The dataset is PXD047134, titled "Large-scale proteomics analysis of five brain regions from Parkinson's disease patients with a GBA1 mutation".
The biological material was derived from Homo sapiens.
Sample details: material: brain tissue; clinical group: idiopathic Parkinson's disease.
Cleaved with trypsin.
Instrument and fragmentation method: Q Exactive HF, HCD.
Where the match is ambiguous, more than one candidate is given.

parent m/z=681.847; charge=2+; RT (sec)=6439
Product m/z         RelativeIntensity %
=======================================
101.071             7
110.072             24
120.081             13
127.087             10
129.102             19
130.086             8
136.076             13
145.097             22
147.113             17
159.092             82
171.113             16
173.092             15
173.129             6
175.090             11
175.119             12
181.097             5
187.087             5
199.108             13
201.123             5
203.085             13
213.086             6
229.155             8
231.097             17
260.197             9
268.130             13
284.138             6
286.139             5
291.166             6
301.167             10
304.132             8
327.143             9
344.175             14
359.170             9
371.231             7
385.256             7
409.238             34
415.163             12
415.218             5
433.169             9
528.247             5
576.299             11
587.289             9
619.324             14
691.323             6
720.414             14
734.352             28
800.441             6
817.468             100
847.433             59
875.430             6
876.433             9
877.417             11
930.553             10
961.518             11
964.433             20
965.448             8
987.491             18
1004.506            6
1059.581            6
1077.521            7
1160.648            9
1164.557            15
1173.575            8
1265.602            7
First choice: TAWR[Deamidated]LDC[Carbamidomethyl]AQLK (90%)
Modified residues: citrullination on R4 and carbamidomethylation on C7 | Molecular formula: C59H95N17O18S | Calculated monoisotopic mass: 1361.6762 Da | Backbone bonds with an ion: 7 of 10 | Source protein: 2',3'-cyclic-nucleotide 3'-phosphodiesterase (CNP, P09543) | Position in protein: 152-162 | Organism: Homo sapiens | Observed mass: 1361.679 Da
Labelled peaks:
ion	m/z
W immonium	159.092
y(7)	847.433
y(6)	734.352
a(2)	145.097
y(1)-H2O	129.102
y(8)-NH3	987.491
y(1)	147.113
b(2)	173.092
y(5)	619.324
y(9)-NH3++	587.289
y(2)	260.197
b(3)	359.170
y(1)-NH3	130.086
y(9)-NH3	1173.575
Q immonium	101.071
y(3)-NH3	371.231
y(7)-H2O++	415.218